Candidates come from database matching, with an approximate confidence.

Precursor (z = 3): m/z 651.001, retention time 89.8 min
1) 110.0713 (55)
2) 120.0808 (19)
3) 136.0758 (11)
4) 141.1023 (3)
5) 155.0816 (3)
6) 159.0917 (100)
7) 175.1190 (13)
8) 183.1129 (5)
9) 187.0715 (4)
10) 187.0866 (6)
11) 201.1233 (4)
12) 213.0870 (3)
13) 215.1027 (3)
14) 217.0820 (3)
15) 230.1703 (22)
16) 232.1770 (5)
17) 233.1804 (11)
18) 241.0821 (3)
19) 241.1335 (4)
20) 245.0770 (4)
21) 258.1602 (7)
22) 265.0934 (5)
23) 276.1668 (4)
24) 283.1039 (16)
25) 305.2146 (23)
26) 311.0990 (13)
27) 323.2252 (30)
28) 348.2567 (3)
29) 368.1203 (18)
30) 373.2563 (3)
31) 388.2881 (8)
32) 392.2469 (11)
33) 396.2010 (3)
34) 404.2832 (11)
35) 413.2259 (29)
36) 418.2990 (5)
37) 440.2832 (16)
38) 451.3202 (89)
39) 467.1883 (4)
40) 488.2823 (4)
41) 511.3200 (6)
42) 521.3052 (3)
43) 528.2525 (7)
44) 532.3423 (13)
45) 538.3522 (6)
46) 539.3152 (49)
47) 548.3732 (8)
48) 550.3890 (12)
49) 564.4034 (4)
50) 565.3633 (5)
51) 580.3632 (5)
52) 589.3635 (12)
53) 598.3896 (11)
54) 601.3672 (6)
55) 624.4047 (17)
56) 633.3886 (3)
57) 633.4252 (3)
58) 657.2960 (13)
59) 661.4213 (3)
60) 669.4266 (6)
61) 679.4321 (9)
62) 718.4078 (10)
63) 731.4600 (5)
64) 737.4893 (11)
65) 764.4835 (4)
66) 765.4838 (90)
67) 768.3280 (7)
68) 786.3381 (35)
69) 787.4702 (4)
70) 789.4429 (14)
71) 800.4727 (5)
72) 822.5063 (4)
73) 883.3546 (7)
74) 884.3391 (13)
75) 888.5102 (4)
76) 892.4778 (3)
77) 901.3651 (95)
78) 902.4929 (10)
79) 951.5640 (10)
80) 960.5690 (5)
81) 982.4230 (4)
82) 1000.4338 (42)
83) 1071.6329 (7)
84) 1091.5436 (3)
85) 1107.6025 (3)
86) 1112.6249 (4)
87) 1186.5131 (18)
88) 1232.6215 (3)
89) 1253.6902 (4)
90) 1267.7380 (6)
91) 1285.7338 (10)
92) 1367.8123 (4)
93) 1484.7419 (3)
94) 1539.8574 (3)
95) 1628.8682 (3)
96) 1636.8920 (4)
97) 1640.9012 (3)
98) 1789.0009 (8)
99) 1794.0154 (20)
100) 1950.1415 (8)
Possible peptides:
* (+304.21)-SFLIWVN(+0.98)EEDHTR (near certain, 99%)
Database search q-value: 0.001; Species: Rattus norvegicus; Order taken from the database: none
Annotation: imm(W) at 159.0917, y(7) at 901.3651, b(4) at 765.4838, imm(H) at 110.0713, b(2) at 539.3152, y(8) at 1000.4338, y(6) at 786.3381, y(3) at 413.2259, cleaved tag at 305.2146, imm(F) at 120.0808, y(9) at 1186.5131, a(3) at 624.4047, y(7)-NH3 at 884.3391, y(1) at 175.1190, y(5) at 657.2960, a(4) at 737.4893, b(1) at 392.2469, b(5) at 951.5640, y(7)-H2O at 883.3546, y(6)-H2O at 768.3280, y(4) at 528.2525, a(2) at 511.3200, y(2) at 276.1668, internal N(+0.98)E at 245.0770, y(8)-H2O at 982.4230, internal VN(+0.98) at 215.1027, internal N(+0.98)E-CO at 217.0820, b(2)-H2O at 521.3052, y(3)-NH3 at 396.2010

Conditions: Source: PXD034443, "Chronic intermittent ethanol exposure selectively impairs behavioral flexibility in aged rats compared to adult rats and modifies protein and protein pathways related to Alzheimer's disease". Sample organism: Rattus norvegicus. Conditions of this sample: material: hippocampus; time: young adult (8 weeks old at start); tmt mix: ethanol gavage and water gavage rats; fraction: 3. Digestion: trypsin. Recorded on Q Exactive HF.